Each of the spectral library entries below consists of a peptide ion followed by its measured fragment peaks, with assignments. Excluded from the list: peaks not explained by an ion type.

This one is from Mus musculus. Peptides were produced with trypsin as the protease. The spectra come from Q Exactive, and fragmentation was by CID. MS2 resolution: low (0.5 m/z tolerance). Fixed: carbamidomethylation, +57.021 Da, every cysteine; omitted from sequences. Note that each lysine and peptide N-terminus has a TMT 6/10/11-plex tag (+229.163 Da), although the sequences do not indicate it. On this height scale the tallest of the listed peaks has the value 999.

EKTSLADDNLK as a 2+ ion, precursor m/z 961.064
(376.27 : 232) y(1)
(603.45 : 130) y(3)
(716.63 : 999) b(2)
(717.47 : 195) b(2) M+1
(799.47 : 317) b(3)-18
(887.68 : 131) b(4)-17
(904.55 : 274) y(6) or b(4)
(1017.63 : 160) y(7) or b(5)
(1415.86 : 111) b(9)-17
Probability correct: 0.98